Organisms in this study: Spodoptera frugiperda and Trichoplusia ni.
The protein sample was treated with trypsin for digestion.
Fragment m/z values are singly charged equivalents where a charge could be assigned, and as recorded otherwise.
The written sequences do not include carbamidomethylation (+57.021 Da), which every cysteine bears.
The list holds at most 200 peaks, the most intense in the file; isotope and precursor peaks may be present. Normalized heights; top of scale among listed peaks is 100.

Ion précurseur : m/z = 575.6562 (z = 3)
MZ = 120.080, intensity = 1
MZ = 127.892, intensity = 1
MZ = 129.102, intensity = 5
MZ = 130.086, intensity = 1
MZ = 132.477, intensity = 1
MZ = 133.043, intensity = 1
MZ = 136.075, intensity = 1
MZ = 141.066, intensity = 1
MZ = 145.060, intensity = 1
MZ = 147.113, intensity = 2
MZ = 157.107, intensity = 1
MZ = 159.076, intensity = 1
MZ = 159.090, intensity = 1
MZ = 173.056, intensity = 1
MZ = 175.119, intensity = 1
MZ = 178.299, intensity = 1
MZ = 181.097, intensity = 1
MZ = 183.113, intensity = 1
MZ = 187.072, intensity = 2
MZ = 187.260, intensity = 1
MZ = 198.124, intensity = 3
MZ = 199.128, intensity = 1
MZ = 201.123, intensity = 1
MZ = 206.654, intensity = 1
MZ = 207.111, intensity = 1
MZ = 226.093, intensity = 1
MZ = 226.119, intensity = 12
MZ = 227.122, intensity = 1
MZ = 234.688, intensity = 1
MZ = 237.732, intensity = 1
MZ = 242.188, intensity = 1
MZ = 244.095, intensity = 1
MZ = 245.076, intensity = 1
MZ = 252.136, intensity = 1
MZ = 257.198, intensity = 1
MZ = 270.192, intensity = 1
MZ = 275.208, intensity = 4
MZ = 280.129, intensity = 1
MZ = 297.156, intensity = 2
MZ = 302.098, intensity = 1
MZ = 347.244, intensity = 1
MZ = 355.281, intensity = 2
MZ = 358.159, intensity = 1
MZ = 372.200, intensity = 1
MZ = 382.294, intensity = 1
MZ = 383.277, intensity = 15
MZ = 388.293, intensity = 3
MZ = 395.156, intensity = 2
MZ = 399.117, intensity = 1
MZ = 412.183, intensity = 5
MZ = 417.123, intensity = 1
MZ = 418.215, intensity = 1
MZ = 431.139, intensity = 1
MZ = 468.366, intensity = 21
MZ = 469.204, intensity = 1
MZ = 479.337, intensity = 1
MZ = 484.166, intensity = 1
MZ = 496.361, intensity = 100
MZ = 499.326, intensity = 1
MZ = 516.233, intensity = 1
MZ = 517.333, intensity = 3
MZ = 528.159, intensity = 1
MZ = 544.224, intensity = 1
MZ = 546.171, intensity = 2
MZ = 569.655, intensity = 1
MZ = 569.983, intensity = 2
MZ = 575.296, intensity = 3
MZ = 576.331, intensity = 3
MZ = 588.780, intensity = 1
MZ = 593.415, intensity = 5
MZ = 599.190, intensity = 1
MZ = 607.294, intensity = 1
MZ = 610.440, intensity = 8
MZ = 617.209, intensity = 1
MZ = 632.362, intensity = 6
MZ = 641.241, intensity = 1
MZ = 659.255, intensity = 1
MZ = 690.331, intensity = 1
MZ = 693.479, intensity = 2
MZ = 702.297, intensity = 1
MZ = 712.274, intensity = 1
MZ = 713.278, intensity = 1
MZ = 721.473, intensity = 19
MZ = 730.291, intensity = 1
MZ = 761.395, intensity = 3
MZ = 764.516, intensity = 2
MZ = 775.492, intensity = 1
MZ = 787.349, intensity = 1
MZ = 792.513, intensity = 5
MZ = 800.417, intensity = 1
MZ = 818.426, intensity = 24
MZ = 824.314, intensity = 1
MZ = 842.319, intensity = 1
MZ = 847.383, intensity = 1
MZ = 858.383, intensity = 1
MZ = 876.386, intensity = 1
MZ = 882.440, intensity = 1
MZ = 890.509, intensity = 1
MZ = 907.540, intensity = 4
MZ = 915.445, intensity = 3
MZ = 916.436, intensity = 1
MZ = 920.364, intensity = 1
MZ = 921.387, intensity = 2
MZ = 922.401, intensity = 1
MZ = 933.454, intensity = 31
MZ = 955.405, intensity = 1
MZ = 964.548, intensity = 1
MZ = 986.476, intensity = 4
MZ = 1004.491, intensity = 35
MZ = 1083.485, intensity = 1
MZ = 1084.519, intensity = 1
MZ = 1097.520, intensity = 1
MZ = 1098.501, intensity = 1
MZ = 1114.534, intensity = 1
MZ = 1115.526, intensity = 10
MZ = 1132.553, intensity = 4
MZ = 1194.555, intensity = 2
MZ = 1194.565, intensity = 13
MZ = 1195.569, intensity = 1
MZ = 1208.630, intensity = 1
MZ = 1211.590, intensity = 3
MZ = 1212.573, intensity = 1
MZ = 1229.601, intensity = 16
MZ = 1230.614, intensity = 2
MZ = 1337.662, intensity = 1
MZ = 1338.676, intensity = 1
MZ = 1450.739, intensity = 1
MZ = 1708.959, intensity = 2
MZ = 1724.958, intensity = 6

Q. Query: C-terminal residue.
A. Residue: lysine (K).

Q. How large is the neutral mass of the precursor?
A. It comes to 1723.947 Da, via (m/z − 1.00728) × 3.

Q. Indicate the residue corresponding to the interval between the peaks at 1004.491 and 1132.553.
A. The spacing comes out at 128.062. That corresponds to glutamine (Q), residue mass 128.059.

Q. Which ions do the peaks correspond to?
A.
mz,ion
129.102,y1-H2O
130.086,y1-NH3
145.060,int. DG-CO
147.113,y1
159.076,int. AD-CO
173.056,int. DG
187.072,int. AD
198.124,int. PQ-CO
199.128,int. PQ-CO 13C
226.119,int. PQ
227.122,int. PQ 13C
242.188,int. LK
244.095,int. ADG
245.076,int. ED
257.198,y2-H2O
270.192,b2
275.208,y2
297.156,int. PQA
302.098,int. DGE
355.281,a3
358.159,int. DEL
372.200,y6-H2O²⁺
383.277,b3
388.293,y3
412.183,int. PQAD
417.123,int. DGED
431.139,int. GEDE
468.366,a4
469.204,int. PQADG
479.337,b4-NH3
496.361,b4
499.326,y4-H2O
517.333,y4
569.655,precursor-H2O³⁺
569.983,precursor-NH3³⁺
593.415,b5
632.362,y5
693.479,a6
721.473,b6
764.516,a7
792.513,b7
800.417,y7-H2O
818.426,y7
890.509,b8-NH3
907.540,b8
915.445,y8-H2O
916.436,y8-NH3
933.454,y8
986.476,y9-H2O
1004.491,y9
1114.534,y10-H2O
1115.526,y10-NH3
1132.553,y10
1208.630,b11
1211.590,y11-H2O
1212.573,y11-NH3
1229.601,y11
1230.614,y11 13C
1337.662,b12
1338.676,b12 13C
1724.958,precursor

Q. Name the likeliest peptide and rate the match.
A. RLLIPQADGEDELKK
Posterior probability: 0.99

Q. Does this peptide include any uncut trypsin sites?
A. 2: after R1 and K14.